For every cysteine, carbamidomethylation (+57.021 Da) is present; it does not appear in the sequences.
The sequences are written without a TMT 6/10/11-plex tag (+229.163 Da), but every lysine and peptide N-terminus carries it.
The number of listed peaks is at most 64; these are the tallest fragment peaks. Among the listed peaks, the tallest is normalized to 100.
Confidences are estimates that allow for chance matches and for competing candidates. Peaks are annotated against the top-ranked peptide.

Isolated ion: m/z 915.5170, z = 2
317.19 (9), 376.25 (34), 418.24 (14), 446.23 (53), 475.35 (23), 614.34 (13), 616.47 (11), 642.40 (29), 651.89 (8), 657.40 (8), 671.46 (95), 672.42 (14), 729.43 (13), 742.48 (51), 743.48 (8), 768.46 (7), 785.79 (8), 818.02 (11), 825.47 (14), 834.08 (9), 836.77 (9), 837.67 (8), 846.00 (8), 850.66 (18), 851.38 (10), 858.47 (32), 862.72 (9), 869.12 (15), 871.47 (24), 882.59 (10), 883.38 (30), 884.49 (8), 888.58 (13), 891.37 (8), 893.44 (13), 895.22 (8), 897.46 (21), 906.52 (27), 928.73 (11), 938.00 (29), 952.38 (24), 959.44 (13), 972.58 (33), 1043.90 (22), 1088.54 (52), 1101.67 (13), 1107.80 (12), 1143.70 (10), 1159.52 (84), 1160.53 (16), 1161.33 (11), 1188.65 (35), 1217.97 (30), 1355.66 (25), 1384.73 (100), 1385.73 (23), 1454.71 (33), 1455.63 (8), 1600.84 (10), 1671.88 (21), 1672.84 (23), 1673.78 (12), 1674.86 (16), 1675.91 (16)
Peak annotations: b_1 (317.19), y_1 (376.25), a_2 (418.24), b_2 (446.23), y_2 (475.35), a_4 (614.34), b_4 (642.40), y_4 (671.46), y_4 isotope (672.42), b_5 (729.43), y_5 (742.48), y_5 isotope (743.48), b_6 (858.47), y_6 (871.47), p-H2O²⁺ (906.52), b_7 (959.44), y_7 (972.58), b_8 (1088.54), y_8 (1101.67), b_9 (1159.52), b_9 isotope (1160.53), y_9 (1188.65), b_11 (1355.66), y_11 (1384.73), y_11 isotope (1385.73), b_12 (1454.71), b_12 isotope (1455.63)
Peptide call: SEPVSETEAPVVK
Conf.: very strong, 99%
Close rivals: none found
Formula: C75[13C]8H138N16[15N]2O27
Calculated monoisotopic mass: 1829.0188 Da
Error: +0.4 ppm
Matched intensity: 63%
Backbone bonds with an ion: 10 of 12
From protein: Pleckstrin homology domain containing, family A member 5 (Plekha5, E9Q6H8)
Residues: 994-1006
Organism: Mus musculus
Neutral mass: 1829.019 Da
Residues whose order the peaks leave open: P3-V4, P10-V11

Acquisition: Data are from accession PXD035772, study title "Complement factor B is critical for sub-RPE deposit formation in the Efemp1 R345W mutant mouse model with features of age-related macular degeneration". The origin of the sample is Mus musculus. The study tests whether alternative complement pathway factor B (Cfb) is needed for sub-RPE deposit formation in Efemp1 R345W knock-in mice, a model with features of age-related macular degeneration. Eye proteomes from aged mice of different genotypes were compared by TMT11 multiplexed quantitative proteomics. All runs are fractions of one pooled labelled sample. Enzyme: trypsin. Acquisition details: instrument Orbitrap Fusion Lumos, fragmentation CID. Fragments were measured at unit resolution, so match them within 0.5 m/z.